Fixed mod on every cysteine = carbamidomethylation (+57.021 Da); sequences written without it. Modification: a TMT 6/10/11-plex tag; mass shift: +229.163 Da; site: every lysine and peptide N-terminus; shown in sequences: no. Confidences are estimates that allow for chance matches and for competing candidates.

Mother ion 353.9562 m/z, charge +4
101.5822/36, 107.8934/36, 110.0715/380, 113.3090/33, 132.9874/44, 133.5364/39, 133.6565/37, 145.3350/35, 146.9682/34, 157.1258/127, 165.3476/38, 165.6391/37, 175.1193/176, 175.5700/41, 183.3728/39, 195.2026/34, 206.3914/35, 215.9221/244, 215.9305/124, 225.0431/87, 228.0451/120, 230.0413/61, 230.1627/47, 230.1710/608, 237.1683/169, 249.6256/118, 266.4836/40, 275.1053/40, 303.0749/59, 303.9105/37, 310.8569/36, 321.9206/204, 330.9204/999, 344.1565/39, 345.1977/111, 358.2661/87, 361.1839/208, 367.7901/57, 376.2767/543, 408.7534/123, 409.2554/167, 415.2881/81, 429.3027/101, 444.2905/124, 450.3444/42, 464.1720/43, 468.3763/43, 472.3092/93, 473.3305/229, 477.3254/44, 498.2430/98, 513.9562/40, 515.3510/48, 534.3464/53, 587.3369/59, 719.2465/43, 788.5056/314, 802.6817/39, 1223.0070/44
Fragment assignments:
ion	m/z
y(1) +R	175.1193
y(3) +GE	361.1839
y(4) +H	498.2430
y(4)^2+	249.6256
b(1) +D	345.1977
b(3)^2+ +NK	408.7534
y(3)-NH3	344.1565
a(3)	788.5056
imm(H)	110.0715
cleaved tag	230.1710
Leading candidate: DNKVHGER
Chance of being right: 98%
Chemical formula: C54[13C]8H103N17[15N]2O18 | Precursor mass error: +1.4 ppm | Protein's organism: Homo sapiens | Observed mass: 1411.796 Da

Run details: Material from Homo sapiens was analysed. Sample conditions: strain: iPSC line with NKX2-1 GFP and SFTPC tdTomato reporters; material: iPSC-derived alveolar epithelial type 2 cells; genotype: doxycycline-inducible KRAS G12D in AAVS1; extract: whole proteome; tmt mix: doxycycline vs vehicle. Peptides were produced with trypsin as the protease. Instrument used: Q Exactive HF-X. Note that fragments of known charge are reported as if singly charged.